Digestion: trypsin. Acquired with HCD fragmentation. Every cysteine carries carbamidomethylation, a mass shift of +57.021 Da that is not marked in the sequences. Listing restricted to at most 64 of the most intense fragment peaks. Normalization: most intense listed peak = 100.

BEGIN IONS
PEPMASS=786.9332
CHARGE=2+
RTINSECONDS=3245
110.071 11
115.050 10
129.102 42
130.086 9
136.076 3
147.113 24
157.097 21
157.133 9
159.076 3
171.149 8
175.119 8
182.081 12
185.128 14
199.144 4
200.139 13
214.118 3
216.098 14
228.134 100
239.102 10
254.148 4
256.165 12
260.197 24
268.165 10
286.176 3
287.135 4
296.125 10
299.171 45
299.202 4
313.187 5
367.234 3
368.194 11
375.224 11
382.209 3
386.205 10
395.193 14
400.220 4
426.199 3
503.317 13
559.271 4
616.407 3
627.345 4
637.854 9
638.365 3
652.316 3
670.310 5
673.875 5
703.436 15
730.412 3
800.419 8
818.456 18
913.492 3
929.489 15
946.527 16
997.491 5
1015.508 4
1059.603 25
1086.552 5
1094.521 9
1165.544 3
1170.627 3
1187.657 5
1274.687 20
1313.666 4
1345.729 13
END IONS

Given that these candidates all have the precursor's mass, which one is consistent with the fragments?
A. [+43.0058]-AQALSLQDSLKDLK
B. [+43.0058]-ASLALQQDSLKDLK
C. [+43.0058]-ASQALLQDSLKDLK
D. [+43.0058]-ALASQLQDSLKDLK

D; [+43.0058]-ALASQLQDSLKDLK.

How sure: 0.99
Fragment ions: 228.134 b(2), 299.171 b(3), 129.102 y(1)-18, 1059.603 y(9), 260.197 y(2), 147.113 y(1), 1274.687 y(11), 818.456 y(7), 946.527 y(8), 929.489 y(8)-17, 703.436 y(6), 216.098 int(SQ), 185.128 int(LA), 503.317 y(4), 200.139 a(2), 1345.729 y(12), 375.224 y(3), 368.194 b(4)-18, 386.205 b(4), 115.050 b(1), 157.133 int(LA-28), 130.086 y(1)-17, 637.854 y(11)^2, 1187.657 y(10), 287.135 int(ASQ), 1313.666 b(12), 400.220 int(LASQ), 627.345 b(6), 1170.627 y(10)-17, 159.076 int(AS), 616.407 y(5)